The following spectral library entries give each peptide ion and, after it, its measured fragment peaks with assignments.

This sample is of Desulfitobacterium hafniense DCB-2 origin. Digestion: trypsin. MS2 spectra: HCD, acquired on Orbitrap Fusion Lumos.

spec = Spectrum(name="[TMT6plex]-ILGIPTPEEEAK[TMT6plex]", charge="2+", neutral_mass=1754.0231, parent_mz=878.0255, mz=[125.513, 136.076, 157.097, 171.113, 173.150, 175.157, 178.250, 178.256, 181.098, 186.153, 188.160, 188.166, 199.108, 227.103, 229.187, 230.171, 230.178, 315.260, 342.271, 343.255, 356.146, 376.277, 425.205, 428.345, 447.314, 456.340, 466.253, 469.371, 485.189, 485.367, 512.358, 513.362, 556.227, 558.346, 576.357, 598.451, 626.446, 687.388, 702.332, 705.400, 773.371, 774.372, 777.374, 824.546, 834.445, 913.488, 931.496, 971.470, 975.475, 988.520, 1032.544, 1042.528, 1085.572, 1111.586, 1129.596, 1179.686, 1242.680, 1299.701, 1308.730, 1412.787, 1596.913, 1597.909, 1599.918, 1600.916], relInt=[15, 16, 15, 31, 35, 23, 75, 43, 16, 39, 37, 15, 63, 60, 15, 742, 39, 280, 35, 417, 61, 176, 23, 43, 215, 254, 23, 18, 57, 32, 17, 1000, 30, 20, 105, 259, 321, 17, 20, 111, 19, 26, 20, 50, 31, 25, 480, 28, 21, 26, 73, 31, 45, 76, 703, 16, 50, 63, 14, 61, 17, 27, 15, 28], annotation=["", "", "", "internal LG", "", "", "", "", "internal PT-H2O", "", "", "", "internal PT", "internal PE", "", "cleaved tag", "", "a1", "", "b1", "internal PEE", "y1", "internal PTPE", "a2", "y2", "b2", "y6++", "", "internal PEEE", "a3", "", "b3", "internal PEEEA", "y3-H2O", "y3", "a4", "b4", "y4-H2O", "", "y4", "", "", "", "b6", "y5", "y6-H2O", "y6", "", "", "", "y7", "", "", "y8-H2O", "y8", "b9", "y9", "y10", "b10", "y11", "", "", "", ""])
ID confidence: 0.99

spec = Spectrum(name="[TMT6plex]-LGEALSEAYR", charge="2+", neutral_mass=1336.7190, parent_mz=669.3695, mz=[102.055, 110.072, 120.081, 136.076, 155.082, 158.093, 173.150, 175.120, 176.160, 178.252, 186.154, 188.161, 197.129, 207.114, 229.119, 229.167, 230.171, 247.197, 307.701, 315.261, 316.387, 331.220, 332.162, 333.415, 343.256, 345.199, 372.161, 376.278, 409.222, 418.250, 445.243, 447.315, 455.018, 455.749, 455.774, 457.298, 471.215, 484.769, 496.282, 516.766, 529.320, 570.382, 588.358, 598.379, 600.358, 608.306, 638.906, 687.399, 703.884, 713.444, 724.818, 782.463, 800.477, 809.419, 851.441, 925.963, 929.518, 995.481, 1000.554, 1179.606, 1180.603, 1181.673, 1182.619, 1245.777], relInt=[85, 352, 70, 164, 59, 69, 77, 236, 71, 728, 99, 106, 68, 55, 50, 88, 1000, 48, 52, 136, 54, 74, 48, 58, 93, 67, 50, 184, 104, 81, 103, 57, 53, 56, 50, 97, 54, 110, 67, 62, 81, 88, 97, 86, 160, 78, 58, 79, 78, 108, 53, 59, 71, 119, 71, 51, 161, 145, 140, 114, 168, 62, 135, 51], annotation=["E immonium", "", "", "Y immonium", "", "y1-NH3", "", "y1", "", "", "", "", "", "", "", "", "cleaved tag", "", "", "a1", "", "", "", "", "b1", "", "", "", "y3", "", "", "", "", "", "", "", "", "", "", "", "b3", "", "", "", "b4", "", "", "", "", "b5", "", "b6-H2O", "b6", "y7", "", "", "b7", "y9", "b8", "", "", "", "", ""])
ID confidence: 0.99

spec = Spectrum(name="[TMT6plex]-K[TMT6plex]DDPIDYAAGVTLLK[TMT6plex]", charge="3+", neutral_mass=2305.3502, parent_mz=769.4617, mz=[136.076, 173.150, 178.251, 183.150, 187.145, 230.171, 240.135, 251.103, 258.146, 279.098, 302.732, 315.740, 326.172, 350.136, 351.733, 373.254, 376.277, 400.241, 408.745, 409.246, 457.773, 489.362, 500.318, 503.262, 514.315, 522.828, 571.328, 571.829, 587.431, 602.446, 637.813, 639.363, 653.361, 659.361, 660.358, 662.368, 663.366, 674.883, 688.880, 702.458, 703.495, 713.442, 724.398, 752.909, 802.563, 817.486, 842.487, 843.962, 859.585, 930.622, 984.525, 985.524, 987.532, 999.628, 1001.659, 1027.624, 1075.124, 1142.650, 1164.723, 1279.750, 1305.715, 1376.752, 1489.886, 1490.890], relInt=[47, 18, 36, 22, 39, 208, 17, 19, 29, 17, 18, 26, 34, 17, 178, 99, 309, 43, 44, 1000, 93, 294, 84, 20, 65, 19, 21, 764, 21, 171, 51, 63, 199, 51, 70, 48, 58, 33, 186, 59, 300, 28, 85, 122, 48, 206, 51, 28, 171, 136, 26, 41, 27, 26, 64, 26, 18, 119, 52, 41, 23, 21, 32, 36], annotation=["Y immonium", "", "", "", "", "cleaved tag", "internal GVT-H2O", "internal DY-CO", "internal GVT", "internal DY", "", "", "internal DPI", "internal DYA", "b2++", "", "y1", "b3-H2O++", "", "b3++", "b4++", "y2", "", "", "b5++", "", "", "b6++", "b1", "y3", "", "", "b7++", "", "", "", "", "", "b8++", "b2", "y4", "", "b9++", "b10++", "y5", "b3", "", "b12-H2O++", "y6", "y7", "", "", "", "a5", "y8", "b5", "", "b6", "y9", "y10", "b7", "b8", "y12", "y12 isotope"])
ID confidence: 0.99

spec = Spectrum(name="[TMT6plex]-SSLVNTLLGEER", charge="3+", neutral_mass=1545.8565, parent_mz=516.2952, mz=[102.056, 116.071, 153.067, 158.093, 159.077, 170.093, 171.077, 171.114, 172.073, 175.120, 187.072, 187.145, 188.104, 198.088, 199.182, 214.120, 216.099, 225.161, 226.120, 230.172, 269.126, 283.178, 284.162, 287.137, 300.157, 304.163, 311.173, 316.116, 317.204, 376.242, 384.729, 386.226, 393.242, 398.169, 404.237, 407.240, 416.245, 433.207, 449.784, 455.191, 473.202, 487.311, 489.327, 490.228, 499.311, 586.287, 588.396, 603.313, 616.391, 633.417, 702.439, 716.398, 730.434, 770.467, 787.456, 803.487, 813.471, 817.446, 831.482, 899.546, 913.478, 914.474, 931.489, 944.567], relInt=[23, 35, 26, 64, 33, 45, 33, 30, 23, 278, 61, 68, 38, 147, 27, 42, 65, 28, 26, 55, 82, 61, 32, 88, 39, 386, 22, 29, 68, 56, 26, 43, 26, 29, 397, 73, 49, 54, 44, 58, 77, 27, 273, 763, 71, 61, 91, 1000, 758, 35, 40, 237, 526, 31, 58, 74, 210, 111, 249, 26, 53, 55, 90, 26], annotation=["E immonium", "", "", "y1-NH3", "internal GE-CO", "", "", "internal LG", "", "y1", "internal GE", "", "internal NT-CO", "internal NT-H2O", "", "internal VN", "internal NT", "", "", "cleaved tag", "", "", "", "y2-NH3", "internal LGE", "y2", "", "internal GEE", "b1", "a2", "", "b2-H2O", "", "", "b2", "", "", "y3", "", "", "y4-NH3", "", "a3", "y4", "b3-H2O", "y5-NH3", "a4", "y5", "b4", "", "a5", "y6", "b5", "", "", "a6", "b6-H2O", "y7", "b6", "", "y8-H2O", "y8-H2O isotope", "y8", "b7"])
ID confidence: 0.99